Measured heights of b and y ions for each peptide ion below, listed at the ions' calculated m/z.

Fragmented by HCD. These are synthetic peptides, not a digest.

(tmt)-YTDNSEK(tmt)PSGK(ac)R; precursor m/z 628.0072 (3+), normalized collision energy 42
175.119 79 y1
345.224 9 y2
393.234 56 b1
402.246 15 y3
472.298 46 y6^2+
489.278 7 y4
494.281 19 b2
536.819 8 y7^2+
580.335 17 y8^2+
586.331 92 y5
609.308 100 b3
637.357 88 y9^2+
648.845 63 b7^2+
694.870 10 y10^2+
723.351 21 b4
740.888 6 b9^2+
745.394 26 y11^2+
769.399 14 b10^2+
810.383 16 b5
939.426 29 b6
943.589 10 y6
1388.733 5 y10

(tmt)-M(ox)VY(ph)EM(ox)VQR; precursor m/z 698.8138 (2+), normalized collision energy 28
175.119 100 y1
303.178 33 y2
377.206 41 b1
402.246 10 y3
476.274 14 b2
549.281 20 y4
848.346 17 b4
921.354 7 y6
995.382 11 b5
1020.422 18 y7
1094.450 19 b6
1222.509 20 b7

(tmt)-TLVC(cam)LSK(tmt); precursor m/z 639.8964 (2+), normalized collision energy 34
331.218 90 b1
376.276 43 y1
444.302 87 b2
463.308 63 y2
543.370 85 b3
576.392 39 y3
703.401 38 b4
736.422 100 y4
816.485 24 b5
835.491 54 y5
903.517 13 b6
948.575 38 y6

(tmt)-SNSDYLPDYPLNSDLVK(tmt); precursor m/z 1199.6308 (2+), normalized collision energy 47
317.202 14 b1
376.276 25 y1
431.245 9 b2
475.344 8 y2
518.277 8 b3
588.428 7 y3
633.304 100 b4
703.455 1 y4
790.487 1 y5
796.367 15 b5
909.452 5 b6
1121.531 2 b8

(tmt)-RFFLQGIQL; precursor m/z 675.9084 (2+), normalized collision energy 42
132.102 30 y1
260.160 12 y2
386.271 23 b1
397.250 15 b4^2+
461.279 73 b5^2+
489.790 100 b6^2+
533.340 16 b2
546.332 14 b7^2+
610.361 9 b8^2+
680.408 14 b3
793.492 24 b4
921.551 19 b5
978.572 56 b6
1091.656 6 b7

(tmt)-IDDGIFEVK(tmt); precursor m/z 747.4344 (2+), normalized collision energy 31
343.254 30 b1
376.276 61 y1
458.281 51 b2
475.344 33 y2
573.308 100 b3
604.387 15 y3
630.330 8 b4
743.414 24 b5
751.455 34 y4
864.539 3 y5
890.482 9 b6
921.561 62 y6
1019.525 21 b7
1036.588 23 y7
1118.593 13 b8
1151.615 17 y8

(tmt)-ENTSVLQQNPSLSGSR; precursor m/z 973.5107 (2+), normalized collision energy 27
175.119 27 y1
262.151 6 y2
319.172 14 y3
359.213 78 b1
406.204 40 y4
473.256 38 b2
519.289 16 y5
574.303 44 b3
606.321 8 y6
643.347 10 y12^2+
661.335 52 b4
703.373 98 y7
760.404 100 b5
817.416 49 y8
873.488 81 b6
945.475 48 y9
1001.547 54 b7
1073.533 54 y10
1129.605 48 b8
1186.617 73 y11
1243.648 86 b9
1285.686 24 y12
1372.718 33 y13
1427.733 10 b11
1473.766 19 y14
1540.817 13 b12
1587.808 39 y15
1627.849 6 b13
1771.902 8 b15

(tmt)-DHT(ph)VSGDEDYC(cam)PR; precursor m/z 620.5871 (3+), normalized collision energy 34
175.119 22 y1
241.632 19 b2^2+
272.172 38 y2
332.139 61 b3^2+
345.197 39 b1
425.189 6 b5^2+
432.202 30 y3
482.256 64 b2
511.213 10 b7^2+
595.266 77 y4
710.293 46 y5
839.335 42 y6
954.362 25 y7
1011.384 53 y8
1098.416 100 y9
1197.484 8 y10

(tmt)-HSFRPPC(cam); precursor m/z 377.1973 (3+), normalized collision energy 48
179.048 54 y1
184.118 45 b1^2+
227.634 8 b2^2+
276.101 100 y2
367.229 75 b1
373.154 37 y3
379.219 3 b4^2+
454.261 37 b2
529.255 8 y4
601.330 7 b3
676.324 3 y5

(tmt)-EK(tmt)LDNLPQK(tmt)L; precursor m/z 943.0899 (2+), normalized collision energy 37
359.213 10 b1
489.360 22 y2
529.816 10 b5^2+
586.358 12 b6^2+
617.418 8 y3
698.914 2 b8^2+
714.471 100 y4
716.471 20 b2
763.987 12 y9^2+
827.555 12 y5
829.555 10 b3
877.543 22 b9^2+
941.598 27 y6
944.582 65 b4
1056.625 10 y7
1058.625 38 b5
1169.709 8 y8
1171.709 43 b6
1396.820 5 b8

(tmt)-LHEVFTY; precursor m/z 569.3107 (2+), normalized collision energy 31
182.081 29 y1
283.129 34 y2
343.254 12 b1
354.716 77 b4^2+
428.250 19 b5^2+
478.774 5 b6^2+
480.313 39 b2
609.356 100 b3
708.424 83 b4
855.493 31 b5
956.540 6 b6

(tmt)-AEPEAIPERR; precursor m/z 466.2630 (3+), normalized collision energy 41
166.114 21 y2^2+
175.119 58 y1
279.161 30 y4^2+
301.207 22 b1
331.220 9 y2
335.703 4 y5^2+
371.222 8 y6^2+
430.250 100 b2
484.270 13 y8^2+
527.303 14 b3
548.791 2 y9^2+
557.315 33 y4
656.345 86 b4
670.399 2 y5
727.382 34 b5
741.437 3 y6
840.466 3 b6
967.532 2 y8

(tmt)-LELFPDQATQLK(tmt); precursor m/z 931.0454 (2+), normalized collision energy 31
343.254 23 b1
376.276 32 y1
472.297 49 b2
489.360 15 y2
565.324 5 y8^2+
585.381 63 b3
617.418 10 y3
638.859 5 y9^2+
718.466 13 y4
732.449 97 b4
789.503 10 y5
829.502 2 b5
917.562 36 y6
944.529 37 b6
1032.589 4 y7
1072.588 6 b7
1129.641 100 y8
1143.625 8 b8
1244.672 5 b9
1276.710 29 y9
1372.731 6 b10
1389.794 15 y10
1485.815 8 b11
1518.837 12 y11

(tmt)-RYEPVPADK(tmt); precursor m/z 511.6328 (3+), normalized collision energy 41
193.639 16 b1^2+
246.155 4 y2^2+
275.171 7 b2^2+
330.200 14 y4^2+
339.692 56 b3^2+
376.276 69 y1
386.271 13 b1
388.219 100 b4^2+
437.753 14 b5^2+
486.279 6 b6^2+
491.303 37 y2
521.798 2 b7^2+
549.335 4 b2
562.340 56 y3
659.393 95 y4
678.377 18 b3
775.430 10 b4
855.514 5 y6
874.498 9 b5
1157.615 2 b8